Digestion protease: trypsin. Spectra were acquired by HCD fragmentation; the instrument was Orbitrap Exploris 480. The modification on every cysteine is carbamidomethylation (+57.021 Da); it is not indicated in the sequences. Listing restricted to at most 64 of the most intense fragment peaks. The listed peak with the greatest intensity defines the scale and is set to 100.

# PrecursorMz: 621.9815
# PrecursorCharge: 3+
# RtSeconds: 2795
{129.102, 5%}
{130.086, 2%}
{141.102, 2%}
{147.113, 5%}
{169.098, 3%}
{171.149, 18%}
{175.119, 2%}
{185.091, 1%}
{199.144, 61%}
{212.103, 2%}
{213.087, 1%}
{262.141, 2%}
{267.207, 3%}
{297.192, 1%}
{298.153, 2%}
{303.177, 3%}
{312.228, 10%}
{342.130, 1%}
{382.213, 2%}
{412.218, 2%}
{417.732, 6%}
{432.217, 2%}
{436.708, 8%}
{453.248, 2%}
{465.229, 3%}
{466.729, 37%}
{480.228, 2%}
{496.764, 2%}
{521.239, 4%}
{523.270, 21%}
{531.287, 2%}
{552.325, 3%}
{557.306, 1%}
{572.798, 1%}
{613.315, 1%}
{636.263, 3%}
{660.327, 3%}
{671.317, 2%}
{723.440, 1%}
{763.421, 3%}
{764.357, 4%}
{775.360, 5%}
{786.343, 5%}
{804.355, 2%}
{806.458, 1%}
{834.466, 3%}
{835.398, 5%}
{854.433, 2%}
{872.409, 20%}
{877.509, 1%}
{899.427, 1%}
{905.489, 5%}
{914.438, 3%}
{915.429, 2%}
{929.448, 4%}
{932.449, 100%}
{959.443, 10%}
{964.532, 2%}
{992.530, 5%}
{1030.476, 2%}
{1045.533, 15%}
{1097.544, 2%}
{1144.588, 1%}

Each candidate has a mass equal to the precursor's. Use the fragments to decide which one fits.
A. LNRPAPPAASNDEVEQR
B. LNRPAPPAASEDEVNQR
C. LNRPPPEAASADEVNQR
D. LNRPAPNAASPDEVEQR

D: LNRPAPNAASPDEVEQR.

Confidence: firm
Assignments: y1 at 175.12, y2 at 303.18, y3 at 432.22, y4 at 531.29, y5 at 660.33, y6 at 775.36, y7 at 872.41, y7(2+) at 436.71, y8 at 959.44, y8(2+) at 480.23, y9 at 1030.48, b5 at 552.33, b7 at 763.42, b7(2+) at 382.21, b8 at 834.47, b8(2+) at 417.73, b9 at 905.49, b9(2+) at 453.25, b10 at 992.53, b10(2+) at 496.76, a8 at 806.46, a10 at 964.53, internal-PDE at 342.13
Probably co-isolated: VVIPAKDMQDK, charge 2, m/z 622.34; its peaks: y1 at 147.11, b2 at 199.14, y2 at 262.14, b3 at 312.23, y4 at 521.24, y5 at 636.26, b7 at 723.44, y6 at 764.36, y7 at 835.40, y8 at 932.45, y9 at 1045.53